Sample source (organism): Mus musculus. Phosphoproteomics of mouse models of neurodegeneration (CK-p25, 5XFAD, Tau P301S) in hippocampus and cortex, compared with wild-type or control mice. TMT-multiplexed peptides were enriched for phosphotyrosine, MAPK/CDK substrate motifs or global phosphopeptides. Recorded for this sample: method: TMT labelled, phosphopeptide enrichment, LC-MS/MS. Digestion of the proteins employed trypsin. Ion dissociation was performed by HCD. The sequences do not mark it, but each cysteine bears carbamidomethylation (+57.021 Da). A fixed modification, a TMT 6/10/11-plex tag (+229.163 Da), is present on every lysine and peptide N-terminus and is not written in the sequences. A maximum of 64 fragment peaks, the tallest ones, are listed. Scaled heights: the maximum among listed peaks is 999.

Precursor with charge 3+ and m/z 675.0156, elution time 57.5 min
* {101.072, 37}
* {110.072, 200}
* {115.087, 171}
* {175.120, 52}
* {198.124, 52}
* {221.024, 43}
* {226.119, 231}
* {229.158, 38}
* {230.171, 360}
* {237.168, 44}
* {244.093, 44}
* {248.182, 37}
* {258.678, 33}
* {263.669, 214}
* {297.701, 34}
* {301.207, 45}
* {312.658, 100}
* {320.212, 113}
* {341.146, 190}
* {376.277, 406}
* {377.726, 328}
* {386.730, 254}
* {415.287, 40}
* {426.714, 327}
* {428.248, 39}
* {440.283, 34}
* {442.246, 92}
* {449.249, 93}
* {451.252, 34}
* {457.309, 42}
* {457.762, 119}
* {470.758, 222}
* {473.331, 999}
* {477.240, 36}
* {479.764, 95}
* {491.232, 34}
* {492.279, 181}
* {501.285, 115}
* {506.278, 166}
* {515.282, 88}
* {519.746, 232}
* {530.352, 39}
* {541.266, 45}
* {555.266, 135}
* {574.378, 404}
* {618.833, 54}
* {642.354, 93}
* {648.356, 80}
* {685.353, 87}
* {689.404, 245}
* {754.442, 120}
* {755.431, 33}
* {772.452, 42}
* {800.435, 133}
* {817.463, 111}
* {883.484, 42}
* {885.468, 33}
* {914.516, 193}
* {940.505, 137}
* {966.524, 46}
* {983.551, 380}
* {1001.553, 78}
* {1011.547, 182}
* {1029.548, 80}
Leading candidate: ARS(+79.97)LDEGAPQDTPK (99%)
Formula: C77[13C]8H142N21[15N]2O31P
Monoisotopic mass: 2022.0189 Da
Intensity explained: 73%
Bond coverage: 12 of 13
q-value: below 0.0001
Taxon: Mus musculus
Precursor neutral mass: 2022.025 Da
Ions assigned: y2 at 473.331, y1 at 376.277, y3 at 574.378, intact tag at 230.171, b5-H3PO4^2 at 377.726, b5^2 at 426.714, y4 at 689.404, b7^2 at 519.746, internal PQ at 226.119, b7-H3PO4^2 at 470.758, b3-H3PO4^2 at 263.669, y6 at 914.516, internal PQD at 341.146, b8-H3PO4 at 1011.547, b8-H3PO4^2 at 506.278, b7-H3PO4 at 940.505, b8^2 at 555.266, y5-NH3 at 800.435, b5-H3PO4 at 754.442, y6^2 at 457.762, b4-H3PO4^2 at 320.212, y5 at 817.463, b3^2 at 312.658, p-H3PO4^3 at 642.354, y6-NH3^2 at 449.249, b6-H3PO4^2 at 442.246, b10-H3PO4^2 at 618.833, internal PQ-CO at 198.124, b1 at 301.207, y2^2 at 237.168, internal QD at 244.093, b6-H3PO4 at 883.484, b2 at 457.309, b2^2 at 229.158, Imm-Q at 101.072, b6^2 at 491.232, b2-NH3 at 440.283